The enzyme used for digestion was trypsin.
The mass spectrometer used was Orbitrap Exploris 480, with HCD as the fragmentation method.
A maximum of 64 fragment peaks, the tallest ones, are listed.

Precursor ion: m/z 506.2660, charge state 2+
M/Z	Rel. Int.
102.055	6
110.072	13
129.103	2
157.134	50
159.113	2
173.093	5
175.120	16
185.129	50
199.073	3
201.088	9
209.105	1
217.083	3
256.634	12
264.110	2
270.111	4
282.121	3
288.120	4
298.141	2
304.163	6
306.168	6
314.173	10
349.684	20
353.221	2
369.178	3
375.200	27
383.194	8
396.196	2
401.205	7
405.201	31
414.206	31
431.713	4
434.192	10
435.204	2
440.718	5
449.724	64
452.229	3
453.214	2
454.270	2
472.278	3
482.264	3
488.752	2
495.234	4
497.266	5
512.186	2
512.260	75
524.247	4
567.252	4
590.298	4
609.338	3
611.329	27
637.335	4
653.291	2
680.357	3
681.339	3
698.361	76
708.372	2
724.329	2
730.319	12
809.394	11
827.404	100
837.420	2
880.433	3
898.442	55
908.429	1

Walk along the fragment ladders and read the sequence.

Precursor m/z 506.2660 at 2+ works out to 1010.517 Da neutral mass.

y series, read from the C-terminus, starting from water plus a proton (19.018):
y1 175.120: +156.102 = R
y2 304.163: +129.043 = E
y3 375.200: +71.037 = A
y4 512.260: +137.060 = H
y5 611.329: +99.069 = V
y6 698.361: +87.032 = S
y7 827.404: +129.043 = E
y8 898.442: +71.038 = A
Remainder from the last y ion to MH+: 113.08 = L/I

b series read N-terminus first; origin at a proton (1.007):
b2 185.129: +184.122 = maybe A + L/I; order not shown
b3 314.173: +129.044 = E
b4 401.205: +87.032 = S
b6 637.335: +236.130 = maybe H + V; order not shown
b7 708.372: +71.037 = A
b8 837.420: +129.048 = E
The whole peptide (MH+ - H2O) lies 156.09 above the last b ion, matching R

Peptide match LAESVHAER; calc. mass 1010.515 Da. The ladders do not distinguish L from I.

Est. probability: 99%
Assigned peaks: y7 at 827.404, y6 at 698.361, y4 at 512.260, y8^2+ at 449.724, y8 at 898.442, b2 at 185.129, a2 at 157.134, y7-18^2+ at 405.201, y7^2+ at 414.206, y3 at 375.200, y5 at 611.329, y6^2+ at 349.684, y1 at 175.120, Imm-H at 110.072, y4^2+ at 256.634, y7-18 at 809.394, b3 at 314.173, int(AE) at 201.088, b4-18 at 383.194, b4 at 401.205, Imm-E at 102.055, y2 at 304.163, y5^2+ at 306.168, p-18^2+ at 497.266, int(AE-28) at 173.093, y8-18^2+ at 440.718, int(AES) at 288.120, b6 at 637.335, int(AES-18) at 270.111, y4-17 at 495.234, y8-18 at 880.433, int(ES-18) at 199.073, a6 at 609.338, int(ES) at 217.083, b5-18 at 482.264, y6-18 at 680.357, y6-17 at 681.339, b8 at 837.420, int(ESVH) at 453.214, b7 at 708.372, int(HA) at 209.105
Looks chimeric with: SGHYDNYR (2+, m/z 506.22): b3 at 282.121, y3 at 452.229, y4 at 567.252, y5 at 730.319